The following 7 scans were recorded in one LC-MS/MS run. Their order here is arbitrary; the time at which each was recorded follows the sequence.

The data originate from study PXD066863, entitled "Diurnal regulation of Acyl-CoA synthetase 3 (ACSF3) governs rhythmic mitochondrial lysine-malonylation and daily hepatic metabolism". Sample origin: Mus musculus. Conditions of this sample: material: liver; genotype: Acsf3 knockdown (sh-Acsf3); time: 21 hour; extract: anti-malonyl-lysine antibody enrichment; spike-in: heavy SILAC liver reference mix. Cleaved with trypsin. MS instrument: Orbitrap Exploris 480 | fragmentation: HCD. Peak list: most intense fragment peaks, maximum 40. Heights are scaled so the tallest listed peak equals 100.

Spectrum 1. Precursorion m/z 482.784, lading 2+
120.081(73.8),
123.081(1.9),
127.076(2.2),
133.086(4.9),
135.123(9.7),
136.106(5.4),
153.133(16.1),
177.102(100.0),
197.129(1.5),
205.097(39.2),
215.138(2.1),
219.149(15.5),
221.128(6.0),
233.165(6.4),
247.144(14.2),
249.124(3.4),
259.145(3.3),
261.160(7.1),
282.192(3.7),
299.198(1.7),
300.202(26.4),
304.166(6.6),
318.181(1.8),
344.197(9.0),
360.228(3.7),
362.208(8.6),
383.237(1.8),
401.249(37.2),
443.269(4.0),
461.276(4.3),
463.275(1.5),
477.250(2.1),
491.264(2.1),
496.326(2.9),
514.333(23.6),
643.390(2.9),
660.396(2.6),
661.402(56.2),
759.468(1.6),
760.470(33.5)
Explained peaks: a2 177.102 | Imm-F 120.081 | y5 661.402 | b2 205.097 | y3 401.249 | y6 760.470 | y2 300.202 | y4 514.333 | y1 153.133 | internal FV-28 219.149 | internal FV 247.144 | y1-18 135.123 | internal FIT-18 344.197 | internal FIT 362.208 | internal FI 261.160 | b3 304.166 | internal FI-28 233.165 | internal TF-28 221.128 | y1-17 136.106 | internal VFIT 461.276 | internal VFI 360.228 | y2-18 282.192 | internal TF 249.124 | y4-18 496.326 | y5-18 643.390 | internal IT 215.138 | y3-18 383.237 | internal IT-18 197.129
Putative IDs:
* GFVFITFK[+6.0201] [almost certain]
Recorded at 71.8 min

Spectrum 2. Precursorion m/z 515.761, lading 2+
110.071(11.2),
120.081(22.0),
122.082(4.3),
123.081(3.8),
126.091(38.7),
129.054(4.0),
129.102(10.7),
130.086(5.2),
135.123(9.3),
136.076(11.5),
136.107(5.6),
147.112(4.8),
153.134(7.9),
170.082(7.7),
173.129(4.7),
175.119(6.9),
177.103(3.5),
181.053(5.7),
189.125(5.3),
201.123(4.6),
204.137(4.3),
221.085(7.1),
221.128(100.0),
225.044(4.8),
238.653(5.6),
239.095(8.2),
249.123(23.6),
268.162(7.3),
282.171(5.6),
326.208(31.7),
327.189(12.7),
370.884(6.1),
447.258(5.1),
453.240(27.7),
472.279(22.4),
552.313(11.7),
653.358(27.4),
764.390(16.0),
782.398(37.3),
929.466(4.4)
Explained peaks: a2 221.128 | y7 782.398 | y4 453.240 | y6 653.358 | b2 249.123 | Imm-F 120.081 | y7-18 764.390 | y5 552.313 | y1-18 135.123 | y1 153.134 | y2 268.162 | y1-17 136.107 | internal TV-28 173.129 | internal TV 201.123 | y8 929.466
Putative IDs:
* TFETVGQDK[+6.0201] [almost certain]
Recorded at 22.3 min

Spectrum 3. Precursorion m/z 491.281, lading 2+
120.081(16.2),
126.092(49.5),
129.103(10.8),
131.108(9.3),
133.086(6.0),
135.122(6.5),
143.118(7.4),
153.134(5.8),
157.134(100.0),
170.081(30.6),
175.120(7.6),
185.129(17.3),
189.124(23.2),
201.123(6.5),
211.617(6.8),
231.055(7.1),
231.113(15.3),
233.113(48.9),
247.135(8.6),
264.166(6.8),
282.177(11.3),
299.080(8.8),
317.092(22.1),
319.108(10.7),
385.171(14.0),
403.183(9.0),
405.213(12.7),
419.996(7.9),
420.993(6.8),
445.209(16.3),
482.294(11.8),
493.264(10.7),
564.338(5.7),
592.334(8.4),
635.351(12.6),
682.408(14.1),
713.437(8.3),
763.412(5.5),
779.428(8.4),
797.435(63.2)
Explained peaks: a2 157.134 | y7 797.435 | b2 185.129 | y6 682.408 | y4 482.294 | y2 282.177 | internal DSLS 403.183 | y7-18 779.428 | y2-18 264.166 | y1-18 135.122 | y1 153.134
Putative IDs:
* AIDSLSIEK[+6.0201] [almost certain]
Recorded at 38.0 min

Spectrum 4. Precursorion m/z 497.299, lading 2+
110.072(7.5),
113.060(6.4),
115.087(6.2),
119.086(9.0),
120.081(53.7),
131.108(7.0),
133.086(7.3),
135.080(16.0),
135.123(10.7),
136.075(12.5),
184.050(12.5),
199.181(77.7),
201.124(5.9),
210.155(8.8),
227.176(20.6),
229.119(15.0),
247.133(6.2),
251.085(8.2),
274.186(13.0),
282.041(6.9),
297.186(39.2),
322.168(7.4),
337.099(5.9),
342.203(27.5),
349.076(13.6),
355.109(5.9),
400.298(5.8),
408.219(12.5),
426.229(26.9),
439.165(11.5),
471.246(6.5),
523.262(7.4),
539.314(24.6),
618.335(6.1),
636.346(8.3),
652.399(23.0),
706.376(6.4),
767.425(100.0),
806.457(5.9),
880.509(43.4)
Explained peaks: y7 767.425 | a2 199.181 | y8 880.509 | y3 297.186 | b3 342.203 | y4 426.229 | y5 539.314 | y6 652.399 | b2 227.176 | internal LD 229.119 | y4-18 408.219 | y1-18 135.123 | y2 210.155 | internal DLIE 471.246 | internal LD-28 201.124
Putative IDs:
* ILDLIESGK[+6.0201] [almost certain]
Recorded at 50.0 min

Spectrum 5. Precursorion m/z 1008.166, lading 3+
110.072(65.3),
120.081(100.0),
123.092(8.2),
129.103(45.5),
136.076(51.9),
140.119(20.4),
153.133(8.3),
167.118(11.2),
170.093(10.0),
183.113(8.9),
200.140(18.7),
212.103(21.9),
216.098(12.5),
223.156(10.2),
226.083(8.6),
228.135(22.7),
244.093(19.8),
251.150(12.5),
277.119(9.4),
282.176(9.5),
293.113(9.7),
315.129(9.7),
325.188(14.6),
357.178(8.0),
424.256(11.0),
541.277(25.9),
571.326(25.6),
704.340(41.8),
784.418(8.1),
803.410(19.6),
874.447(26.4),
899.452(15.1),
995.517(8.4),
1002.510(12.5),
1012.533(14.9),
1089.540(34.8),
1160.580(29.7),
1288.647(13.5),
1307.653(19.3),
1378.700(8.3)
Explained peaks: Imm-F 120.081 | Imm-Y 136.076 | y5 704.340 | y9 1089.540 | y10 1160.580 | y7 874.447 | y4 541.277 | internal IN 228.135 | internal NE 244.093 | y6 803.410 | y11 1307.653 | internal IN-28 200.140 | b9 899.452 | b10 1012.533 | b4-18 325.188 | b12 1288.647 | internal SQ 216.098 | y8 1002.510 | b5-18 424.256 | internal NEA 315.129 | y2 282.176 | internal FE 277.119 | internal NE-18 226.083 | b10-17 995.517 | y1 153.133 | b8 784.418 | internal EIN 357.178
Putative IDs:
* AGLTVNDIDIFEINEAFASQAVYC[+57.0215]VEK[+6.0201] [almost certain]
Recorded at 88.9 min

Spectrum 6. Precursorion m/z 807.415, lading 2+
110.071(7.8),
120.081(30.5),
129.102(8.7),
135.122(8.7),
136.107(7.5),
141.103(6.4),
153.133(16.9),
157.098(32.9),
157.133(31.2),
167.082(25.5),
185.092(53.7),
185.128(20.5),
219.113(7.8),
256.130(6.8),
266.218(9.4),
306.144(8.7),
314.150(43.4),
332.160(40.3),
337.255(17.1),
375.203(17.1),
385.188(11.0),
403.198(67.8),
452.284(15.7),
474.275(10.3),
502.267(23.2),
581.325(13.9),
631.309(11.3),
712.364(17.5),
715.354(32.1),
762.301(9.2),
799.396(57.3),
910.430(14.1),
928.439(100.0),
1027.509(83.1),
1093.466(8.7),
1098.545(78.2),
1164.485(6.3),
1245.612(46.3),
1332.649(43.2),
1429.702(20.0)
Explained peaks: y8 928.439 | y9 1027.509 | y10 1098.545 | internal APSF 403.198 | y7 799.396 | internal PS 185.092 | y11 1245.612 | internal PSF-18 314.150 | y12 1332.649 | internal PSF 332.160 | internal PS-28 157.098 | y13^2+ 715.354 | a2 157.133 | Imm-F 120.081 | internal PS-18 167.082 | internal PSFAV 502.267 | b2 185.128 | y13 1429.702 | y6 712.364 | y3 337.255 | y1 153.133 | y4 452.284 | y8-18 910.430 | y5 581.325 | internal PSFAVE 631.309 | y2 266.218 | y1-18 135.122 | internal SFA 306.144 | internal FA 219.113 | y1-17 136.107 | internal APS 256.130
Putative IDs:
* IAPSFAVESMEDALK[+6.0201] [almost certain]
Recorded at 71.7 min

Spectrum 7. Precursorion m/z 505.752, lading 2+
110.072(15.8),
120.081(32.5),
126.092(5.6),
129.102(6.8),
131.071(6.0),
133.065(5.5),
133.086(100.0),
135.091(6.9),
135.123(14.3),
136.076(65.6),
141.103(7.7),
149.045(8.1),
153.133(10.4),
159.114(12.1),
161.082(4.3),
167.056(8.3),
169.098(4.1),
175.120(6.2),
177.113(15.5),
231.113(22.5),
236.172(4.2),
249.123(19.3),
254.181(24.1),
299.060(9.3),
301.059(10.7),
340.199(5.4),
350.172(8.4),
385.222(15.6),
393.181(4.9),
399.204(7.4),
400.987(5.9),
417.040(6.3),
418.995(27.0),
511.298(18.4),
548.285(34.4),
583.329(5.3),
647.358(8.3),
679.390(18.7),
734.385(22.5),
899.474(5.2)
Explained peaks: Imm-Y 136.076 | y4 548.285 | Imm-F 120.081 | y2 254.181 | y6 734.385 | a2 249.123 | y3 385.222 | y1-18 135.123 | y1 153.133 | internal SVY 350.172 | y5 647.358 | y2-18 236.172
Putative IDs:
* EFSVYMTK[+6.0201] [almost certain]
Recorded at 42.9 min